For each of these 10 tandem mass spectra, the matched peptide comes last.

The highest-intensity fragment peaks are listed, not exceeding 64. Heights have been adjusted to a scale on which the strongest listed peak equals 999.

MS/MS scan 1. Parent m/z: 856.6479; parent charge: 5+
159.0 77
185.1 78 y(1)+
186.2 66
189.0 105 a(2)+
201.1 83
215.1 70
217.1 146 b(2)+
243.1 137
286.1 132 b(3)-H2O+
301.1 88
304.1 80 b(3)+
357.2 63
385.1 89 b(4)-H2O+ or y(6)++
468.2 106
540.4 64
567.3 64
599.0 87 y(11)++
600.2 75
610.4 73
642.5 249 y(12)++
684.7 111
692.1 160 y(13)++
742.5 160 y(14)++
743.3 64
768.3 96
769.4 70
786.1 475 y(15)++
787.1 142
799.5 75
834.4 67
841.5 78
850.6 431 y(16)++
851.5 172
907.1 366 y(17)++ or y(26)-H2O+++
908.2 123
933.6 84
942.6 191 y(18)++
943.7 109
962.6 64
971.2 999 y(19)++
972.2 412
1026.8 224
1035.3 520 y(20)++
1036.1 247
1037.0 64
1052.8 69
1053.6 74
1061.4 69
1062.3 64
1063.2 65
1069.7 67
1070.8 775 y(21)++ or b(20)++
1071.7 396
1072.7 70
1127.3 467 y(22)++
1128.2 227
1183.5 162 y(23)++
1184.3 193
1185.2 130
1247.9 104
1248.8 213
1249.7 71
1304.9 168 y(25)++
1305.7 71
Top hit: SESVTVNSFFSSVDGQLELLAQGALESTVSSVGALHALR(+10)PR(+10) (confident, 99%)
Modified residues: a heavy SILAC label on R39 and a heavy SILAC label on R41
Elemental formula: C173[13C]12H300N44[15N]8O63
Protein: Serine/threonine-protein phosphatase 6 regulatory subunit 1 (PPP6R1, Q9UPN7)
Residues: 283-323
Stretches of unproven order: S1-E2, V4-Q16, L17-E18, L20-A21, A24-L25, S31-P40

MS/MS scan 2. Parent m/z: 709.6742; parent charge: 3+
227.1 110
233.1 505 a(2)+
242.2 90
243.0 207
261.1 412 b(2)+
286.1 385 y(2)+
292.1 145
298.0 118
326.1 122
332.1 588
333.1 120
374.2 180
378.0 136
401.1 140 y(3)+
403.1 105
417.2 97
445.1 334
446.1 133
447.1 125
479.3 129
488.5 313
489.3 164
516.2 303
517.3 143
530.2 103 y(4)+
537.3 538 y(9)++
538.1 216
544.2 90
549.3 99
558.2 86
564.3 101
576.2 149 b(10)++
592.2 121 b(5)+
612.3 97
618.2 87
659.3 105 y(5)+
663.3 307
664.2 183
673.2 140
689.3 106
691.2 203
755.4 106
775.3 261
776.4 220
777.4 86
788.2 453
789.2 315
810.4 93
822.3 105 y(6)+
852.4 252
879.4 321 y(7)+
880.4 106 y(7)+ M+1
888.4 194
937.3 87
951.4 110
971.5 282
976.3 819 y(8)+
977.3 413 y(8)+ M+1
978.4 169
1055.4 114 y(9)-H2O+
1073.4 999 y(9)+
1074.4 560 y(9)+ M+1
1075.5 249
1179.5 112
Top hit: LFPYALAFMPPGYEEDMK(+8) (confident, 99%)
Modified residues: a heavy SILAC label on K18
Elemental formula: C95[13C]6H143N17[15N]2O27S2
Protein: N-alpha-acetyltransferase 15, NatA auxiliary subunit (NAA15, Q9BXJ9)
Residues: 831-848
Stretches of unproven order: L1-F2, P3-A5, L6-M9, M17-K18

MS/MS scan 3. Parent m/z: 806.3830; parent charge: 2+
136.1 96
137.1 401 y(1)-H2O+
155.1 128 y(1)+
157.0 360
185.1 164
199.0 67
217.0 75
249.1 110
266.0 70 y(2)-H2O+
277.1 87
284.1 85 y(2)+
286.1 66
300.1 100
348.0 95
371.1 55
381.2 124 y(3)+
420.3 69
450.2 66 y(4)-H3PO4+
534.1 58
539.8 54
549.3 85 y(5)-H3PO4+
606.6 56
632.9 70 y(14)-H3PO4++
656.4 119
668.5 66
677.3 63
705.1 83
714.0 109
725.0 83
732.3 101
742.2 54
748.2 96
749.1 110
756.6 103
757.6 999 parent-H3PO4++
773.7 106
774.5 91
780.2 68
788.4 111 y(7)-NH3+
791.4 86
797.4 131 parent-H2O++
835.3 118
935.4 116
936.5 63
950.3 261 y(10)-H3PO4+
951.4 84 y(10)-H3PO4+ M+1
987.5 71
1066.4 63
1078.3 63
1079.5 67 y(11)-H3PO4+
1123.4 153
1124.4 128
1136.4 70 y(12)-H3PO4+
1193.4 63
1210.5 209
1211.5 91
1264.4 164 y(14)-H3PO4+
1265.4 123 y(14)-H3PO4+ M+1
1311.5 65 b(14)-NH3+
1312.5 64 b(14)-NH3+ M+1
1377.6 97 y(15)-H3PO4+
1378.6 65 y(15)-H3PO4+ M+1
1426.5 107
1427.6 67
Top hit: K(+8)LGAGEGGEASVS(ph)PEK(+8) (fairly confident, 85%); K(+8)LGAGEGGEAS(ph)VSPEK(+8) (doubtful, 15%)
Modified residues: a heavy SILAC label on K1, phosphorylation on S13 and a heavy SILAC label on K16
Elemental formula: C51[13C]12H107N14[15N]4O28P
Protein: Treacle protein (TCOF1, Q13428)
Residues: 1366-1381
Stretches of unproven order: K1-S13

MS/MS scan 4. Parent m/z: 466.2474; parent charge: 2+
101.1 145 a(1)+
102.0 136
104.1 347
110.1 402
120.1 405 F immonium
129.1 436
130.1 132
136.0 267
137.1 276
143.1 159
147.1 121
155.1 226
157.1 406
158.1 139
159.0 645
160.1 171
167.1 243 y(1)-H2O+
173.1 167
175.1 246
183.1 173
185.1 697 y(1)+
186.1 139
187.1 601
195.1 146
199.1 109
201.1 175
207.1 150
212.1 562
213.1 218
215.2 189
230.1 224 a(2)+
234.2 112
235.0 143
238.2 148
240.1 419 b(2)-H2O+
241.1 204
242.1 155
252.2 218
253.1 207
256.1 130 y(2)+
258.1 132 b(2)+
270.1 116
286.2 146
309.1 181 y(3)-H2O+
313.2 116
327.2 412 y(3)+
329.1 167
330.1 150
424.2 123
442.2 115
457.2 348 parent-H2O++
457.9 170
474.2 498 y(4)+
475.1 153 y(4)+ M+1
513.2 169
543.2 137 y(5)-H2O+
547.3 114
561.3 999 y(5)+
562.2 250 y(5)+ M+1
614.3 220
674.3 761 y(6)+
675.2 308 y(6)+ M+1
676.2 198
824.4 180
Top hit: QELSFAAR(+10) (confident, 99%)
Modified residues: a heavy SILAC label on R8
Elemental formula: C34[13C]6H64N8[15N]4O13
Protein: Fatty acid synthase (FASN, P49327)
Residues: 2414-2421
Stretches of unproven order: Q1-E2

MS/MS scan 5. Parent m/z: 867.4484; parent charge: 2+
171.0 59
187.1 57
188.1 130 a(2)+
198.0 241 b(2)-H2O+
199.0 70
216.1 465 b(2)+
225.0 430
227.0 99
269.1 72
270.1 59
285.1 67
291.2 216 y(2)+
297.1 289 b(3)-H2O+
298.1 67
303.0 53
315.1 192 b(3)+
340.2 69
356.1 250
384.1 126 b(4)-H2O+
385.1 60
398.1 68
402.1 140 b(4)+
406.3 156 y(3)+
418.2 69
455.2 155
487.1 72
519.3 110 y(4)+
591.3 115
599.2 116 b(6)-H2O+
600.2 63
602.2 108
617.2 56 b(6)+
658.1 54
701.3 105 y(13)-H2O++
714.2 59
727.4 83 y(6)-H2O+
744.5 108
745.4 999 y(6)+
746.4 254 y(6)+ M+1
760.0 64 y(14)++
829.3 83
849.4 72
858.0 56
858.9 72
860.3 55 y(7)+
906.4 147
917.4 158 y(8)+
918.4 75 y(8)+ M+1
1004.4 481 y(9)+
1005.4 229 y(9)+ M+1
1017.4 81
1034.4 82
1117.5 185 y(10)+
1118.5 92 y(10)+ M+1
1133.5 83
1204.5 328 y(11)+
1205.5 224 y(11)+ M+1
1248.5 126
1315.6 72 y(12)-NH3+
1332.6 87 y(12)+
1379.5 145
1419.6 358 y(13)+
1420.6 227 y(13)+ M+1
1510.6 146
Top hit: NTVSQSISGDPEIDK(+8)K(+8) (confident, 99%)
Modified residues: a heavy SILAC label on K15 and a heavy SILAC label on K16
Elemental formula: C59[13C]12H120N16[15N]4O29
Protein: Eukaryotic translation initiation factor 2A (EIF2A, Q9BY44)
Residues: 521-536
Stretches of unproven order: N1-T2, P11-E12

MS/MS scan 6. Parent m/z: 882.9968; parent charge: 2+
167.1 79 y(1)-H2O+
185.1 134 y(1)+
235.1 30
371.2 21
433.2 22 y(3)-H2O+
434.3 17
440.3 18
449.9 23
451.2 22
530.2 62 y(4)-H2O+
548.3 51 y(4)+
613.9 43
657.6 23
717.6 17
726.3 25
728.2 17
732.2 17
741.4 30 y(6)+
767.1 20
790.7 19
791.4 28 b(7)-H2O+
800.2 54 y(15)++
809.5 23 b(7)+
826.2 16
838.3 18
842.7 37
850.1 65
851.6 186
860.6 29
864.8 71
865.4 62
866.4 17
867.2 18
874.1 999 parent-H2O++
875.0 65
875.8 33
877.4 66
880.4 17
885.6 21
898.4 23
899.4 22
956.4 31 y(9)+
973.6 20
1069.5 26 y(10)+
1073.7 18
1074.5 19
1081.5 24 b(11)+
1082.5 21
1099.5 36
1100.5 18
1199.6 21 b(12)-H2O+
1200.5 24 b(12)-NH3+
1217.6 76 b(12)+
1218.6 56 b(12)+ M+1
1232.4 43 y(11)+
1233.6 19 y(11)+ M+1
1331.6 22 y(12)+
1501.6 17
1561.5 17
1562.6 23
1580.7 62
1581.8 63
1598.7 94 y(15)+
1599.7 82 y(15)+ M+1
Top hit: R(+10)PAVVYIGSAGK(+8)PHER(+10) (confident, 99%)
Modified residues: a heavy SILAC label on R1, a heavy SILAC label on K12 and a heavy SILAC label on R16
Elemental formula: C59[13C]18H125N15[15N]10O21
Protein: Probable ATP-dependent RNA helicase DDX23 (DDX23, Q9BUQ8)
Residues: 623-638
Stretches of unproven order: P2-V4, G8-A10, P13-E15

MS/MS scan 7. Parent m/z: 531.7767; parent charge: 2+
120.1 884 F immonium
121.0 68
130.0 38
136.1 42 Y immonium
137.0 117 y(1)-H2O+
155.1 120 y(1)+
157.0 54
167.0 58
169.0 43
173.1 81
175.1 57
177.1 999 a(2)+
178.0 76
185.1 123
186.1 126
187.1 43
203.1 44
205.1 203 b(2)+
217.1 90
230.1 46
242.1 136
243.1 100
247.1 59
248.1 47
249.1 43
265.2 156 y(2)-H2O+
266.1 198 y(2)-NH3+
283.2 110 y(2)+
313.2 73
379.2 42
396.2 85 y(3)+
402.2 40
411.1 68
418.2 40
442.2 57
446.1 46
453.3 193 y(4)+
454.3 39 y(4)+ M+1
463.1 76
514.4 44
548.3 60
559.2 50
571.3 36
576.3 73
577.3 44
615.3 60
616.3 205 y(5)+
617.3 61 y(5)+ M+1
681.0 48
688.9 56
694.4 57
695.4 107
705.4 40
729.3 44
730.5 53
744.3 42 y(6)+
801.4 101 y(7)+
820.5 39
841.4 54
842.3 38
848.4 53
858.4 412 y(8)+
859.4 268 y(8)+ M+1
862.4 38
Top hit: GFGGQYGIQK(+8) (confident, 99%)
Modified residues: a heavy SILAC label on K10
Elemental formula: C42[13C]6H71N11[15N]2O14
Protein: Hematopoietic lineage cell-specific protein (HCLS1, P14317)
Residues: 193-202
Stretches of unproven order: G1-F2

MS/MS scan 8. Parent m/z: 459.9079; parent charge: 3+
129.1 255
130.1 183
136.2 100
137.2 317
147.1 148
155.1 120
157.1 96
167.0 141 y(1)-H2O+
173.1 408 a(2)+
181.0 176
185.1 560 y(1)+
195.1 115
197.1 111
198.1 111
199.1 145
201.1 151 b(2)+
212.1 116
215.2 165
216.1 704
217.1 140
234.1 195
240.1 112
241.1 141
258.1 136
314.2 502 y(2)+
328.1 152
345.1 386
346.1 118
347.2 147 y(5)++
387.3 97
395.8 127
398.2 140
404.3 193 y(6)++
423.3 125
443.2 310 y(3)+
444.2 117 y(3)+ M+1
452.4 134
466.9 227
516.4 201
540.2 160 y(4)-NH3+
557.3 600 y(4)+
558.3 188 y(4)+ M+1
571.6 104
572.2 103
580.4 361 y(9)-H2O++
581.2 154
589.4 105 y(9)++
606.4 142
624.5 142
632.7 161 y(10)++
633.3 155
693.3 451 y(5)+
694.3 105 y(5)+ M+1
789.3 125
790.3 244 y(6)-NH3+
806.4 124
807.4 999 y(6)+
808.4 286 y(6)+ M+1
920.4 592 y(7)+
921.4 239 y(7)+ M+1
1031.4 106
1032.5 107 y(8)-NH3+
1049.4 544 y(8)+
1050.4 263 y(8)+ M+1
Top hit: LSQEINK(+8)NEER(+10) (confident, 99%)
Modified residues: a heavy SILAC label on K7 and a heavy SILAC label on R11
Elemental formula: C43[13C]12H94N12[15N]6O22
Protein: Lymphocyte cytosolic protein 2 (LCP2, Q13094)
Residues: 68-78
Stretches of unproven order: none

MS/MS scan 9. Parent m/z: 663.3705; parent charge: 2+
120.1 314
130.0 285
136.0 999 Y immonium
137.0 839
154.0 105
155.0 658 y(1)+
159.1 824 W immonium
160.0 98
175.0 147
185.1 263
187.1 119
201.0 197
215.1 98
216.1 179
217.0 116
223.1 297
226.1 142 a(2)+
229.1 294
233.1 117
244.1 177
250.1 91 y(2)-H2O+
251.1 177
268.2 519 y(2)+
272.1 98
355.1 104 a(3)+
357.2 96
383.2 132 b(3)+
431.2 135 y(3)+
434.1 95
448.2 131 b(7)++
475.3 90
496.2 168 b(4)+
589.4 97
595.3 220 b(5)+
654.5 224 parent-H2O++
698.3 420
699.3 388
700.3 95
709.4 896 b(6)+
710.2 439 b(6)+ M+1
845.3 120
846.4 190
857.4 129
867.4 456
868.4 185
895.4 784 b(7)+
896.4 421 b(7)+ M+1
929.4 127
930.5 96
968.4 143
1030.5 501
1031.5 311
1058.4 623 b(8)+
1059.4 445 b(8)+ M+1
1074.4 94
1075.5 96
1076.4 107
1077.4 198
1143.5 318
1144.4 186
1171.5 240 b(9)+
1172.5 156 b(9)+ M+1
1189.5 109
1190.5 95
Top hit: R(+10)SELVNWYLK(+8) (confident, 99%)
Modified residues: a heavy SILAC label on R1 and a heavy SILAC label on K10
Elemental formula: C49[13C]12H94N10[15N]6O16
Protein: DNA replication licensing factor MCM6 (MCM6, Q14566)
Residues: 745-754
Stretches of unproven order: R1-E3

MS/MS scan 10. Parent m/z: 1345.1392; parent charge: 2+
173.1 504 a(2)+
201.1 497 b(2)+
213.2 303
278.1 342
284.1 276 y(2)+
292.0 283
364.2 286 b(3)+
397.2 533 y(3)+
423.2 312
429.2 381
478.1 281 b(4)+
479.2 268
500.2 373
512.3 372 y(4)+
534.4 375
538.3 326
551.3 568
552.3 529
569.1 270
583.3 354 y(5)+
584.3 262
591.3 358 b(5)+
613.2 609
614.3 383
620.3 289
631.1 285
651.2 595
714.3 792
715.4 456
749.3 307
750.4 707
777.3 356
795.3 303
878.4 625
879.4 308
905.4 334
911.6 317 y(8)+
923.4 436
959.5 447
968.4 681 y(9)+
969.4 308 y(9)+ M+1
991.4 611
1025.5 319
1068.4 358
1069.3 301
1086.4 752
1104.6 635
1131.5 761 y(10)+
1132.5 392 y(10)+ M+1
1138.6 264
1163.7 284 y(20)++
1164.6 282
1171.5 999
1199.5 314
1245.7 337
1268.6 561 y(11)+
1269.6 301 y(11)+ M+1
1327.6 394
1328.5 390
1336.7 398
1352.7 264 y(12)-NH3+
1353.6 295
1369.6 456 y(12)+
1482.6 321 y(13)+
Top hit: SIYNLNEDEELTHYGQSLADIEK(+8) (confident, 99%)
Modified residues: a heavy SILAC label on K23
Elemental formula: C110[13C]6H177N27[15N]2O44
Protein: Nucleolar protein 14 (NOP14, P78316)
Residues: 117-139
Stretches of unproven order: S1-I2, N6-E10, Q16-L18, E22-K23

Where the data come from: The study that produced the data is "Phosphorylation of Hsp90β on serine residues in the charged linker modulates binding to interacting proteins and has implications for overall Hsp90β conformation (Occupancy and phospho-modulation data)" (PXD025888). Derived from Homo sapiens. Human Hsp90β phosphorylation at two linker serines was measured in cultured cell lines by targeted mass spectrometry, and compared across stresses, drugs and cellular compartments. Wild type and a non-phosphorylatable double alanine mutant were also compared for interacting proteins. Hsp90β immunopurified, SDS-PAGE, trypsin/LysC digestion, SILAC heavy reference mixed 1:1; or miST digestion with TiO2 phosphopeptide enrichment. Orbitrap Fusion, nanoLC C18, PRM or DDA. Acquired on Orbitrap Fusion. Fragment m/z values are accurate only to about 0.5.